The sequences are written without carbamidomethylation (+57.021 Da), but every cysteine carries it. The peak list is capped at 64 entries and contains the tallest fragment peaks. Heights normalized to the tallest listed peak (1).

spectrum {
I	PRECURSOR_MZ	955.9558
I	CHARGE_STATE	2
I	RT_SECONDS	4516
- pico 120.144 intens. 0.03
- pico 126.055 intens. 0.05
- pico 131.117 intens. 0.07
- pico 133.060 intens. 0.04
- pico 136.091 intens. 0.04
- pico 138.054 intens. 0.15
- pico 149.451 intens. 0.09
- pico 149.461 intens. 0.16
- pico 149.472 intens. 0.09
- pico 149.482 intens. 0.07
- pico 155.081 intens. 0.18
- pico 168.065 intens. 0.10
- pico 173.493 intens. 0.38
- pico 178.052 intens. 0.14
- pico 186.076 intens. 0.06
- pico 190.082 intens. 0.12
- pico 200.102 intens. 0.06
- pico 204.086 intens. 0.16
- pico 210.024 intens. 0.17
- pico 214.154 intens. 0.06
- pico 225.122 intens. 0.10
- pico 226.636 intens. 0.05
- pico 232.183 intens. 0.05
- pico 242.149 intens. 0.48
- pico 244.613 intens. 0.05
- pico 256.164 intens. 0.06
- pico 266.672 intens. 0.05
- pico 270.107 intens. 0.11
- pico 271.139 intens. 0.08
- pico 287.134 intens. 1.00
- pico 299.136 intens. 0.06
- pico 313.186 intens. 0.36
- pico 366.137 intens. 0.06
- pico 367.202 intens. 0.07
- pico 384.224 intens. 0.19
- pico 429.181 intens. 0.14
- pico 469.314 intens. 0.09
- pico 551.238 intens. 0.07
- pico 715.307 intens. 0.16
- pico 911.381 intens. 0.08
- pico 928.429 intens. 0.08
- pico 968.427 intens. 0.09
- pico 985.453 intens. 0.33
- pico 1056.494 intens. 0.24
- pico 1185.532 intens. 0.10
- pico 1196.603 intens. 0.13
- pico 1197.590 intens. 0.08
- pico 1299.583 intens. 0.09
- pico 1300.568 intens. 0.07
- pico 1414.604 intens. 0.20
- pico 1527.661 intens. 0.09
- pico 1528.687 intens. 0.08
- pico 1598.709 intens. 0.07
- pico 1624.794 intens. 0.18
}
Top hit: LQAALDNEAGGRPAMEPGN
Match confidence: firm
Other possibilities: none
Monoisotopic mass: 1909.8952 Da; Precursor error: +1.0 ppm; Intensity explained: 64%; Cleavages seen: 13 of 18; Protein: Heterogeneous nuclear ribonucleoprotein U (Hnrnpu, Q8VEK3); Taxon: Mus musculus; Measured neutral mass: 1909.897 Da; Cleavage: one end was not made by the enzyme; Order not fixed by the main ion series: L1-Q2, G11-R12, P13-E16
Assigned peaks: 133.060 is y1 +N; 190.082 is y2 +G; 287.134 is y3 +P; 715.307 is y7; 928.429 is y9 +GR; 985.453 is y10 +G; 1056.494 is y11 +A; 1185.532 is y12 +E; 1299.583 is y13 +N; 1414.604 is y14 +D; 1598.709 is y16 +AL; 242.149 is b2 +LQ; 313.186 is b3 +A; 384.224 is b4 +A; 1196.603 is b12; 1624.794 is b16; 270.107 is y3-NH3; 968.427 is y10-NH3; 225.122 is b2-NH3; 367.202 is b4-NH3; 214.154 is a2; 155.081 is internal-PG; 200.102 is internal-QA; 256.164 is internal-AAL; 271.139 is internal-QAA; 429.181 is internal-PAME

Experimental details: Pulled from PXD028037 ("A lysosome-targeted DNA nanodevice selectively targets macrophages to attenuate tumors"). The sample comes from Mus musculus. Digested with trypsin. Instrument used: Orbitrap Fusion Lumos. Fragmentation used: HCD.